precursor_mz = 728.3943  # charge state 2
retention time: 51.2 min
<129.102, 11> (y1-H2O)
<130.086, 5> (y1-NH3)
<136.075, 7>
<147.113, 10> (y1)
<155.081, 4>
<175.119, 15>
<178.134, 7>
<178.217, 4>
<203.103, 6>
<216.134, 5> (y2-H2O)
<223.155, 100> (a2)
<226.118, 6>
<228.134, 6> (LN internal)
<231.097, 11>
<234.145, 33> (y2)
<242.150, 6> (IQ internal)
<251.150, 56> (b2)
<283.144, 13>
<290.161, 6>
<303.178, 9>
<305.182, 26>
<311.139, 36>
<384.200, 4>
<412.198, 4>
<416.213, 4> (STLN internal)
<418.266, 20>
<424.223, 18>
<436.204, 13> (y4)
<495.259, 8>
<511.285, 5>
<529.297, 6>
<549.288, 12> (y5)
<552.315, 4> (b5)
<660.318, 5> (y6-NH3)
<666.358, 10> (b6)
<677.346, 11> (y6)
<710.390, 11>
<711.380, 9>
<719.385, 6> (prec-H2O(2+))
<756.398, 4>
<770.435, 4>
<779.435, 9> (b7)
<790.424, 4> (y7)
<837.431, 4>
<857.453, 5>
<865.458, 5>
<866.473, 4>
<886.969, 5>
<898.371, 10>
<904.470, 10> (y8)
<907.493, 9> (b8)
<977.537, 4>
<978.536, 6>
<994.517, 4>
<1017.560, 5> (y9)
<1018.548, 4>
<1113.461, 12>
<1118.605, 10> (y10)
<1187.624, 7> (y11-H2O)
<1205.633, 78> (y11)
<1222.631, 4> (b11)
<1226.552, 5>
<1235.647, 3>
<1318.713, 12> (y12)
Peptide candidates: {"HISTLNIQLSDSK": 0.99}
PTMs: none
Formula: C62H106N18O22
Calculated mass: 1454.7729 Da
Mass error: +0.8 ppm
Protein: Myosin-11 (MYH11, P35749)
Protein positions: 1365-1377
Observed mass: 1454.774 Da
Order not shown by the fragments: S10-D11

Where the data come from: Sample source (organism): Homo sapiens. The digestion used trypsin. Tandem mass spectra were obtained on Orbitrap Fusion Lumos.